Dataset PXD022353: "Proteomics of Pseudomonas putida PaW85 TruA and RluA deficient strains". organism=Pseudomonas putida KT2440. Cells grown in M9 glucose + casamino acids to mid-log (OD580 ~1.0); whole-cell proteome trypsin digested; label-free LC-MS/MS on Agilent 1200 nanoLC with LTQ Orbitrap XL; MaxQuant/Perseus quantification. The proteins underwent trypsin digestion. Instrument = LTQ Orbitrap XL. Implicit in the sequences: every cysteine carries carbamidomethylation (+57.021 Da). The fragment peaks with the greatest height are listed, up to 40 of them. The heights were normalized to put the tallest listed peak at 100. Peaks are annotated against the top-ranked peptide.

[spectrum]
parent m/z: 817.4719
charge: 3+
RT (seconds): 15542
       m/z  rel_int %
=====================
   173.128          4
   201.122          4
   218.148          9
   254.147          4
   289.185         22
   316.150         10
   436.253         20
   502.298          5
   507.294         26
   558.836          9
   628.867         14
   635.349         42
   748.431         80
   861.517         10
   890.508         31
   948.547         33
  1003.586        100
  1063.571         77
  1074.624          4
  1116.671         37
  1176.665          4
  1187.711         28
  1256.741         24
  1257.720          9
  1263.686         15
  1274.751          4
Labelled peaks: y2-17 = 201.12, y2 = 218.15, y5^2 = 254.15, y3 = 289.19, internal-SLD = 316.15, y4 = 436.25, b10^2 = 502.30, y5 = 507.29, b11^2 = 558.84, b13-18^2 = 628.87, y6 = 635.35, y7 = 748.43, y8 = 861.52, b9 = 890.51, y9 = 948.55, b10 = 1003.59, y10 = 1063.57, b11 = 1116.67, y11 = 1176.67, b12 = 1187.71, b13-18 = 1256.74, y12 = 1263.69, b13 = 1274.75
Peptide matches:
1. LGLLLGHDALLASLDSLIQAFAAK, near certain, 99%
Mods: none
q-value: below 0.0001
Observed mass: 2449.394 Da